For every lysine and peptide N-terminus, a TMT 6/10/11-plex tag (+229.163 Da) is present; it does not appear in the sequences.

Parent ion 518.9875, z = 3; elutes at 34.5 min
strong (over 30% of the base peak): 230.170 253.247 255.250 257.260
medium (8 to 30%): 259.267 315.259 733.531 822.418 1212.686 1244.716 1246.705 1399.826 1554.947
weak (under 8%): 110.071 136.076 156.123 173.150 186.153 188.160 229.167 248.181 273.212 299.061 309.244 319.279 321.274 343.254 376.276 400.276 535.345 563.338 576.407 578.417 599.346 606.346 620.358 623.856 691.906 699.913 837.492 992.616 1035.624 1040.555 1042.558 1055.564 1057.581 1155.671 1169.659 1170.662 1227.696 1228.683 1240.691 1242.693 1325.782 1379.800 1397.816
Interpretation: IGYGSDKK (90%)
Modifications: only the fixed ones | Monoisotopic mass: 1553.9386 Da | Matched intensity: 27% | Bonds covered: 6 of 7 | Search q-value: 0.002 | Observed mass: 1553.941 Da | Peptide ends: one end was not made by the enzyme | Order not fixed by the main ion series: S5-D6
Fragment ions:
- intact tag, 230.170
- precursor+, 1554.947
- y2+, 733.531
- y7+, 1212.686
- b6+, 822.418
- a1+, 315.259
- y1+, 376.276
- b1+, 343.254
- b2+, 400.276
- y6+, 1155.671
- y5+, 992.616
- b3+, 563.338
- a3+, 535.345
- Y immonium, 136.076
- b4+, 620.358

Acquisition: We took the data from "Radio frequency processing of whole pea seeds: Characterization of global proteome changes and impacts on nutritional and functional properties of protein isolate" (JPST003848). Sampled organism(s): Lathyrus oleraceus subsp. oleraceus. Conditions of this sample: material: seed protein isolate. The digestion used trypsin. The instrument was Q Exactive.